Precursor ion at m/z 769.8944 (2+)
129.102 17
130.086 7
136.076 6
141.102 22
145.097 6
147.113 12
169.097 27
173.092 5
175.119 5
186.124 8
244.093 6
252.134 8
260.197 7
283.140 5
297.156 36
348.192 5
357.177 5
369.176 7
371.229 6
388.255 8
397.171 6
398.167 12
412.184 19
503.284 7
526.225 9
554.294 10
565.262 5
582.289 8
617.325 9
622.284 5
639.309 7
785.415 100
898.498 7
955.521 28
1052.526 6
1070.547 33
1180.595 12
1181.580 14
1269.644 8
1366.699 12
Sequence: ATPAQN[+0.9840]GLPANDQLK (prob. 99%)
Mass error: +0.4 ppm | Backbone bonds with an ion: 11 of 14 | Measured neutral mass: 1537.774 Da
Fragment ions:
147.113  y1+
260.197  y2+
388.255  y3+
503.284  y4+
617.325  y5+
785.415  y7+
898.498  y8+
955.521  y9+
1070.547  y10+
1269.644  y12+
1366.699  y13+
173.092  b2+
129.102  y1-H2O+
130.086  y1-NH3+
371.229  y3-NH3+
1180.595  y11-H2O+
1181.580  y11-NH3+
252.134  b3-H2O+
145.097  a2+
141.102  internal PA-CO
169.097  internal PA
244.093  internal QN[+0.9840]
283.140  internal PAN
297.156  internal PAQ
357.177  internal DQL
398.167  internal PAND
412.184  internal PAQN[+0.9840]
526.225  internal PANDQ
582.289  internal PAQN[+0.9840]GL
639.309  internal PANDQL

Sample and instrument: The study's record names Spodoptera frugiperda and Trichoplusia ni. Sample conditions: strain: Sf21; material: cells; extract: tryptic peptides, high pH reversed-phase prefractionated; method: MaxQuant Andromeda peak list, HCD FTMS. The protease used was trypsin. The peak lists were processed by MaxQuant, which moves fragments of known charge to their 1+ m/z.